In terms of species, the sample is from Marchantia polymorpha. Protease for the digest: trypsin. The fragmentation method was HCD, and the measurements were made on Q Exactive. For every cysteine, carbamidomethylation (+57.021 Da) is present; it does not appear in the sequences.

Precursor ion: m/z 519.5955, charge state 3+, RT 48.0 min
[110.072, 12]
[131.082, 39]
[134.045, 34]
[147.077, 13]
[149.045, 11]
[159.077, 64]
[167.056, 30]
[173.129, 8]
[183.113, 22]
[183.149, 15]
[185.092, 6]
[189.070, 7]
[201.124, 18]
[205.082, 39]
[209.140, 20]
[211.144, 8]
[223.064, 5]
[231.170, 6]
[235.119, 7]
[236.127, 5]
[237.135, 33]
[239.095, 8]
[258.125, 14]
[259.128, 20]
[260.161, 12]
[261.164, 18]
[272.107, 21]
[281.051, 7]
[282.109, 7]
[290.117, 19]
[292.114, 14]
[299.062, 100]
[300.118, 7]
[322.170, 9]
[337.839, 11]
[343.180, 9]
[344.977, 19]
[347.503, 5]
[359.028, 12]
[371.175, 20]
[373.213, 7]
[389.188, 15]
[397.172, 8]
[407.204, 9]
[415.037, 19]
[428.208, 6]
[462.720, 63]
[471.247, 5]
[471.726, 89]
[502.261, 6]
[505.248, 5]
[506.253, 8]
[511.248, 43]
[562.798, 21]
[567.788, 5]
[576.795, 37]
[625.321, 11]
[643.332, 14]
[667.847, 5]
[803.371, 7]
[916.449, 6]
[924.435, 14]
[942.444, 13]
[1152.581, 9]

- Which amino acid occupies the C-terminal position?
  Aspartate [D].

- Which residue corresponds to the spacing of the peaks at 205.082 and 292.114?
  The gap comes to 87.032. The residue that fits is serine (S), residue mass 87.032.

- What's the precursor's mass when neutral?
  A neutral mass of 1555.765 Da follows from (m/z − 1.00728) × 3.

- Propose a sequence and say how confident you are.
    HVPHATPDSPIISAD (0.99)

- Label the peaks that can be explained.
  110.072 imm. H; 131.082 int(SA-CO); 134.045 y1; 159.077 int(SA); 173.129 int(IS-CO); 183.113 int(IS-H2O); 183.149 int(PI-CO); 185.092 int(SP); 201.124 int(IS); 205.082 y2; 209.140 a2; 211.144 int(PI); 235.119 int(PH); 236.127 b4²⁺; 237.135 b2; 282.109 int(PDS-H2O); 292.114 y3; 300.118 int(PDS); 322.170 b6²⁺; 397.172 int(PDSP); 407.204 int(PHAT); 428.208 b8²⁺; 462.720 b9-H2O²⁺; 471.247 b4; 471.726 b9²⁺; 511.248 b10-H2O²⁺; 567.788 b11-H2O²⁺; 576.795 b11²⁺; 625.321 b6-H2O; 643.332 b6; 667.847 b13-H2O²⁺; 924.435 b9-H2O; 942.444 b9; 1152.581 b11

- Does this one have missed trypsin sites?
  Zero missed sites.

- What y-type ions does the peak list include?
  y1, y2 and y3.